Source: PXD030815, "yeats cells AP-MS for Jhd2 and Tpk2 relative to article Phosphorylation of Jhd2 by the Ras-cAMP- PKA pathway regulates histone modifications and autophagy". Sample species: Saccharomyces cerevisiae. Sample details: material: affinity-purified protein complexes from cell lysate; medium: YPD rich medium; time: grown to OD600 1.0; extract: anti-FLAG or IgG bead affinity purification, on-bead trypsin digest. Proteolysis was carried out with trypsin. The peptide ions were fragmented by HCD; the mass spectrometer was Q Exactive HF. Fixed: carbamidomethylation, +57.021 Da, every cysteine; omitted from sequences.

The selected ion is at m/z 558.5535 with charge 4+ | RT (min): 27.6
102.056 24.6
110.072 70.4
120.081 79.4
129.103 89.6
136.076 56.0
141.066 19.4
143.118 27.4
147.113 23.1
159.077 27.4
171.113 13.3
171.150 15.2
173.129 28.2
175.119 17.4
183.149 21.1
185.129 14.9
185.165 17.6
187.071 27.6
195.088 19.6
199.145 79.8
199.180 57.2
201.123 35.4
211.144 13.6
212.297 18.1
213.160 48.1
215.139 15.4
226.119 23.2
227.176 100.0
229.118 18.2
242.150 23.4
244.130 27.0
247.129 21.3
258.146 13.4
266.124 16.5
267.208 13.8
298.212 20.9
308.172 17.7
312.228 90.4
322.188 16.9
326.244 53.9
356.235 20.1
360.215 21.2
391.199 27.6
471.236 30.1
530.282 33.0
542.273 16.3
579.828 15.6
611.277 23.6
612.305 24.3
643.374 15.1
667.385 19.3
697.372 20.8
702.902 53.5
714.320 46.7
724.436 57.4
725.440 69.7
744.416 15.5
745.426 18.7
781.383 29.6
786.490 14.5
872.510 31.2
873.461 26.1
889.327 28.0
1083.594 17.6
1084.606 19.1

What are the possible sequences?
HGLYAGDIALRPEILAEHQK, probability 0.99

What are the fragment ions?
y1 +K (147.113), y5 (612.305), y11^2+ (667.385), y12^2+ +A (702.902), b2 +HG (195.088), b3 +L (308.172), b4 +Y (471.236), b5 +A (542.273), b7 +GD (714.320), b13^2+ (697.372), y1-H2O (129.103), y2-NH3 (258.146), int(IAL) (298.212), E immonium (102.056), H immonium (110.072), Y immonium (136.076)